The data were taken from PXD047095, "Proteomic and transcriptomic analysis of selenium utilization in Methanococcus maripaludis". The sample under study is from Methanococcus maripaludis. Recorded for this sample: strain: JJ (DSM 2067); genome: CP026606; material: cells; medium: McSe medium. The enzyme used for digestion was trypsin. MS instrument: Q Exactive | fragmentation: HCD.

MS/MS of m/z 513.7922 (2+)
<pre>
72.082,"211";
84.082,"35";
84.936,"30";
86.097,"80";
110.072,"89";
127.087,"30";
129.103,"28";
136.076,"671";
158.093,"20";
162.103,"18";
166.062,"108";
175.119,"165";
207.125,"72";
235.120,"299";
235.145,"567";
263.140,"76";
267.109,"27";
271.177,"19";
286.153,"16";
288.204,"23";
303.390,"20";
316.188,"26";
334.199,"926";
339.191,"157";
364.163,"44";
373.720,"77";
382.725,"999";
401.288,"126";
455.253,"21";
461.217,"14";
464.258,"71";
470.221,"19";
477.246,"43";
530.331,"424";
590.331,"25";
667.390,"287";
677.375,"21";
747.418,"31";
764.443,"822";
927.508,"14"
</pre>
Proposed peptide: VYPHEILR, probability 0.99
Modified residues: none; Theoretical neutral mass: 1025.5658 Da; Share of listed intensity explained: 92%; Bonds covered: 7 of 7
Explained peaks:
mz,ion
175.119,y1
288.204,y2
401.288,y3
530.331,y4
667.390,y5
334.199,y5 2+
764.443,y6
382.725,y6 2+
927.508,y7
464.258,y7 2+
263.140,b2
158.093,y1-NH3
271.177,y2-NH3
747.418,y6-NH3
373.720,y6-H2O 2+
455.253,y7-H2O 2+
235.145,a2
207.125,internal PH-CO
235.120,internal PH
267.109,internal HE
364.163,internal PHE
477.246,internal PHEI
590.331,internal PHEIL
72.082,imm. V
86.097,imm. L/I
110.072,imm. H
136.076,imm. Y